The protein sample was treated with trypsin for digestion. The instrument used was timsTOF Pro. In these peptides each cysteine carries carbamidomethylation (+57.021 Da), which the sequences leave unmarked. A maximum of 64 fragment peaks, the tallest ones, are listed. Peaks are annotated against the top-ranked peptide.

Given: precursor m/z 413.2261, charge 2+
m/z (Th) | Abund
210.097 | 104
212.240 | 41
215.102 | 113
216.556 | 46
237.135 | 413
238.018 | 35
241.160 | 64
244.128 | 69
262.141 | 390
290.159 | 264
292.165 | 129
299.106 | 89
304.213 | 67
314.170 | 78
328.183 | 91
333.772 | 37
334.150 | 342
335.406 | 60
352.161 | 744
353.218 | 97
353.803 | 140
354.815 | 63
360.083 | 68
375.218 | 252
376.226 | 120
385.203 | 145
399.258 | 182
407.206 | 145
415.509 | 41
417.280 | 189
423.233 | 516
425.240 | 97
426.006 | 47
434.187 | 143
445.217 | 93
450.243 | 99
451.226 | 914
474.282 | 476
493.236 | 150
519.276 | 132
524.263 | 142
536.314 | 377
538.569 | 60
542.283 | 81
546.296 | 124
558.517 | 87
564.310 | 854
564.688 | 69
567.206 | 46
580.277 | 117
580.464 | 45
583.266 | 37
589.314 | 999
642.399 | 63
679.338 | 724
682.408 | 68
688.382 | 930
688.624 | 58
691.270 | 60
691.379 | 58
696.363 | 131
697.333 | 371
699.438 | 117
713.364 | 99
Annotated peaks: 375.218 -> y3 +VEK; 474.282 -> y4 +V; 589.314 -> y5 +D; 688.382 -> y6 +V; 237.135 -> b2 +HV; 352.161 -> b3 +D; 451.226 -> b4 +V; 679.338 -> b6 +VE; 334.150 -> b3-H2O; 423.233 -> a4; 215.102 -> int VD; 314.170 -> int VDV; 328.183 -> int VVE
Call: HVDVVEK
P(correct): 85%
Alternative assignments: none close
Formula: C36H60N10O12
Calculated monoisotopic mass: 824.4392 Da
Explained intensity: 51%
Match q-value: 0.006
Neutral mass: 824.438 Da